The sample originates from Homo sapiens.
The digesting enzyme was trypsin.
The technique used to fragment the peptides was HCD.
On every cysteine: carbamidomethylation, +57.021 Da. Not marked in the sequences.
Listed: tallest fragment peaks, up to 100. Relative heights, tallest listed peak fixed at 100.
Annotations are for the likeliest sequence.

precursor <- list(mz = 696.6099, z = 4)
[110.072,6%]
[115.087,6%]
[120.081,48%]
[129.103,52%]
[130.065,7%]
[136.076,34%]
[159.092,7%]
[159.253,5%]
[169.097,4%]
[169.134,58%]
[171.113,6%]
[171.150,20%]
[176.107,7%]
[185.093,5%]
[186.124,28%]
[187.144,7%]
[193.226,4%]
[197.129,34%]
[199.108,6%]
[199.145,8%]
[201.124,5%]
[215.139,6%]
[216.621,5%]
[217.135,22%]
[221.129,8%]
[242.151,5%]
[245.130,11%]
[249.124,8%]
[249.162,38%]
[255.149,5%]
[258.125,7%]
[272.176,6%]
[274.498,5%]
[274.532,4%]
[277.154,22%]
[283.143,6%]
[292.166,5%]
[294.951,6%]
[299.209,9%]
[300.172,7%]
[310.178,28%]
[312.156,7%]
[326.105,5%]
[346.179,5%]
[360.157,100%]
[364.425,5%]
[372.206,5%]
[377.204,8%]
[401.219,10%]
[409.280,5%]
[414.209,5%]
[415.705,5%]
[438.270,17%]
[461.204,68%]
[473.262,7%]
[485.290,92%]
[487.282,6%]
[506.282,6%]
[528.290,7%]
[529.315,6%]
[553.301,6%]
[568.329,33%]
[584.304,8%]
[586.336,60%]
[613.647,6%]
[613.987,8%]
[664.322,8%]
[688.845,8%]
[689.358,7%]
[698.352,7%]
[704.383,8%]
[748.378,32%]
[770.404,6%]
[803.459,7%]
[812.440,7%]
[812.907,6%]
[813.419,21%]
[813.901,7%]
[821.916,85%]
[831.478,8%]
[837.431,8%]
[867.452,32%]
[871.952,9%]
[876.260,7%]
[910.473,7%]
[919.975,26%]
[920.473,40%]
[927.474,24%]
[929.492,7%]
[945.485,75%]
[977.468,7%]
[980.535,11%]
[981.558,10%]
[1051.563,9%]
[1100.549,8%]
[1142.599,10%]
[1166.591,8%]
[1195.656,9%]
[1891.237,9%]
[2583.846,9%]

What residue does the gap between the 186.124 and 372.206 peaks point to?
Peak-to-peak difference 186.082; matches tryptophan (W), residue mass 186.079.

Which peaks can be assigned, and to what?
310.18 (y2 +YK), 438.27 (y3 +K), 553.30 (y4 +D), 277.15 (y4++), 1051.56 (y8), 1166.59 (y9 +D), 748.38 (y12++ +TEV), 821.92 (y13++ +F), 919.98 (y15++ +PV), 613.65 (y15+++), 186.12 (b2 +GK), 372.21 (b3 +W), 485.29 (b4 +L), 586.34 (b5 +T), 945.49 (b8 +PFD), 129.10 (y1-H2O), 292.17 (y2-H2O), 688.85 (y11-H2O++), 812.91 (y13-H2O++), 169.10 (b2-NH3), 568.33 (b5-H2O), 812.44 (b7-H2O), 927.47 (b8-H2O), 169.13 (internal-PV-CO), 171.11 (internal-TP-CO), 187.14 (internal-LT-CO), 197.13 (internal-PV), 199.11 (internal-TP), 215.14 (internal-LT), 217.14 (internal-PF-CO), 221.13 (internal-FT-CO), 245.13 (internal-PF), 249.12 (internal-FT), 272.18 (internal-WL-CO), 300.17 (internal-WL), 312.16 (internal-DPV), 346.18 (internal-TPF), 360.16 (internal-PFD), 401.22 (internal-WLT), 461.20 (internal-TPFD), 529.32 (internal-KWLT), 110.07 (immonium H), 120.08 (immonium F), 136.08 (immonium Y), 159.09 (immonium W), 613.99 (y15+++ M+1), 920.47 (y15++ M+1)

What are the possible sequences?
GKWLTPFDPVFTEVDTFHLDKYK (prob. 99%)

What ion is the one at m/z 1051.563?
m/z 1051.563, ion y8, the last 8 residues (TFHLDKYK), charge 1+.

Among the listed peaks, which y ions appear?
y2, y3, y4, y8, y9, y12, y13 and y15.

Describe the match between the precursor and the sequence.
m/z calculated: 696.6074. Resulting error: +3.5 ppm.

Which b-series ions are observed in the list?
b2, b3, b4, b5 and b8.